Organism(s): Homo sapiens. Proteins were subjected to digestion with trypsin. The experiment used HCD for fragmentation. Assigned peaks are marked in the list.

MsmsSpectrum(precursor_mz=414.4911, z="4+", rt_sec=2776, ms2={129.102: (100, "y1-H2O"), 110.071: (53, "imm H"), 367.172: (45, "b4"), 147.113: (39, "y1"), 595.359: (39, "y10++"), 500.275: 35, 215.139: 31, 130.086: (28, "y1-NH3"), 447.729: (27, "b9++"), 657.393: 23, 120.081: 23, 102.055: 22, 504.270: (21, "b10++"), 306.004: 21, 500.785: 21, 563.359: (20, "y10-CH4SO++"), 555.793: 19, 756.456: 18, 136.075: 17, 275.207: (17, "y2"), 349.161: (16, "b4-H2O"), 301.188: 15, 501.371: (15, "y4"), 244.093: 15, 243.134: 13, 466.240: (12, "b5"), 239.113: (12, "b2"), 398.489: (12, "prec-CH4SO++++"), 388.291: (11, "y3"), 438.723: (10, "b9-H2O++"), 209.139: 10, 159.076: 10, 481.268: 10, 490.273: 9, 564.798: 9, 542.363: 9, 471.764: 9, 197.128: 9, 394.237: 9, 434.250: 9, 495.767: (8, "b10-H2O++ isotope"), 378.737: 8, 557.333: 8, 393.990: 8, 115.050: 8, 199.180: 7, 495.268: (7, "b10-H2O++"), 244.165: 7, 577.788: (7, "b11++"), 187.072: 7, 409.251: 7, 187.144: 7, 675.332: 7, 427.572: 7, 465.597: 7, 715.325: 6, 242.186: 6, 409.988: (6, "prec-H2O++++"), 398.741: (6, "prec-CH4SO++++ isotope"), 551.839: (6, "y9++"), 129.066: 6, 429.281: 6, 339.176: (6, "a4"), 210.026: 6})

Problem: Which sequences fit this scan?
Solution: HTGAVSARNIM[+15.9949]LLKK
Match probability: 99%
Looks chimeric with: LEGGEVDLKGPK [z=3] - b2 243.13; y2 244.17; y3 301.19; y4 429.28; y5 542.36; y6 657.39; y7 756.46